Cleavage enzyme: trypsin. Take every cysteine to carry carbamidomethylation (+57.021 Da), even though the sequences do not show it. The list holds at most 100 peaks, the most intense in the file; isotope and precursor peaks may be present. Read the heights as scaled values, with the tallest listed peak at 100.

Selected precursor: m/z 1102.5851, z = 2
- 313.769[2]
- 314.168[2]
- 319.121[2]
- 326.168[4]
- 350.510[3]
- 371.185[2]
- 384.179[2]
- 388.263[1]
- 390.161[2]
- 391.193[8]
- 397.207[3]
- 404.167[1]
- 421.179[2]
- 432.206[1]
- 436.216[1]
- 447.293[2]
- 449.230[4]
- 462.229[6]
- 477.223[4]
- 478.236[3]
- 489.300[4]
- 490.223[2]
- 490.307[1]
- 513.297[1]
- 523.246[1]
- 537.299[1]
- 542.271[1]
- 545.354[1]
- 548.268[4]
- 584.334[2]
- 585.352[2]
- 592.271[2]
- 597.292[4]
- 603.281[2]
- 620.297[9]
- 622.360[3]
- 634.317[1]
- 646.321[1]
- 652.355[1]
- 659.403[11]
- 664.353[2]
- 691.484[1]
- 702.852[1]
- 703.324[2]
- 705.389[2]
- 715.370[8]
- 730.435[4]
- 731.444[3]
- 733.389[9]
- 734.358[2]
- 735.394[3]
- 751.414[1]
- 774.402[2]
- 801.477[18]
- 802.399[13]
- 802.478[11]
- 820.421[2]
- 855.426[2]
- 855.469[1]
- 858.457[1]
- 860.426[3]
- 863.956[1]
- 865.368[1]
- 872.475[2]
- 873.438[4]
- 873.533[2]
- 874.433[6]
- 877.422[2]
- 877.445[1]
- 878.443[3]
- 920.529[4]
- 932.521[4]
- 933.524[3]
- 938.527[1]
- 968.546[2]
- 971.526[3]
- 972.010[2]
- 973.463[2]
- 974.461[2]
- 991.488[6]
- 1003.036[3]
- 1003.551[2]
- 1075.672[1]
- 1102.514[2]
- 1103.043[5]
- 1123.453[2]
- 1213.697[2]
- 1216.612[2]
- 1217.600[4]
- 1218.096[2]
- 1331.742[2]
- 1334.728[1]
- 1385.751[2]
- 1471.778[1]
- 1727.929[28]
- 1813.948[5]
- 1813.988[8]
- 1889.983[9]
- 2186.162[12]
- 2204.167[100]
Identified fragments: 388.26 y3, 489.30 y4, 659.40 y6, 730.44 y7, 801.48 y8, 932.52 y9, 1003.55 y10, 1213.70 y12, 1471.78 y15, 1813.99 y19, 971.53 y20^2, 391.19 b3, 462.23 b4, 620.30 b6, 733.39 b7, 820.42 b8, 877.45 b9, 991.49 b10, 585.35 y5-17, 603.28 b6-17, 715.37 b7-18, 802.40 b8-18, 860.43 b9-17, 973.46 b10-18, 705.39 a7, 2204.17 precursor, 490.31 y4 M+1, 731.44 y7 M+1, 802.48 y8 M+1, 933.52 y9 M+1, 974.46 b10-18 M+1
Suggested sequence: VYQAGTLSGNPIAMAAGLTQLK, 0.99
Modified residues: none | Elemental formula: C97H162N26O30S | Monoisotopic mass: 2203.1671 Da | Precursor mass error: -5.2 ppm | Bond coverage: 15 of 21 | Measured neutral mass: 2203.156 Da